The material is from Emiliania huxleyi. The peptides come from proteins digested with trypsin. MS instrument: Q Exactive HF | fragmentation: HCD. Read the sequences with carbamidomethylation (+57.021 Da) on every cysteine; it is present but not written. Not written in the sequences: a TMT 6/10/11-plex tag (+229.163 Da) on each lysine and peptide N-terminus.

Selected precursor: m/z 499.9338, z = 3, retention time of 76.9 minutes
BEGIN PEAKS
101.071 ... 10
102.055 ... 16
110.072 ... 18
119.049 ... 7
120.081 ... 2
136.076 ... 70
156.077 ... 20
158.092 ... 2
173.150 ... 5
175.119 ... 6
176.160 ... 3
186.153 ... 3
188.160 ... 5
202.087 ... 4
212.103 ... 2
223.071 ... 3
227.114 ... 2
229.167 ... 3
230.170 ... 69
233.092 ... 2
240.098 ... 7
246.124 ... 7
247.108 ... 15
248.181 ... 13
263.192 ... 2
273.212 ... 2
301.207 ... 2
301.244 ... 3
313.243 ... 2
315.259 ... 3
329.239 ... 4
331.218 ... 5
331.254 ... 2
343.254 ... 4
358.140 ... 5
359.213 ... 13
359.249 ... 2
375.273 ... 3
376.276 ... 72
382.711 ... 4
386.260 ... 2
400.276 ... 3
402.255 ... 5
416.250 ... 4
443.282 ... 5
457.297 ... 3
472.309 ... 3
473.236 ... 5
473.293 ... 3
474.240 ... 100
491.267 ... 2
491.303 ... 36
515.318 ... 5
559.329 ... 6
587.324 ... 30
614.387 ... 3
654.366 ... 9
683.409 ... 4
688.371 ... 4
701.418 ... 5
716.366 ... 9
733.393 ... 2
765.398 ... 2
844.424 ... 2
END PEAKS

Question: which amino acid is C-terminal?
The residue is lysine (K).

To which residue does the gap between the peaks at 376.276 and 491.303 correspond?
A residue mass of 115.027, that of aspartate (D), matches the observed gap of 115.027.

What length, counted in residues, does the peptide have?
Length: 8 residues.

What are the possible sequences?
* EDIEQYDK (firm, 99%)

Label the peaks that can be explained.
m/z 376.276: y_1
m/z 491.303: y_2
m/z 654.366: y_3
m/z 359.213: b_1
m/z 474.240: b_2
m/z 587.324: b_3
m/z 716.366: b_4
m/z 844.424: b_5
m/z 359.249: y_1-NH3
m/z 473.293: y_2-H2O
m/z 765.398: y_4-NH3
m/z 382.711: y_4-H2O++
m/z 331.218: a_1
m/z 559.329: a_3
m/z 688.371: a_4
m/z 101.071: imm Q
m/z 102.055: imm E
m/z 136.076: imm Y
m/z 230.170: tag ion

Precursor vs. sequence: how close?
Compared with the calculated m/z (499.9328), the error amounts to +2.1 ppm.

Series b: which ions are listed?
b1, b2, b3, b4 and b5.

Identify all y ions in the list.
y1, y2 and y3.

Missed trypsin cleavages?
No, none.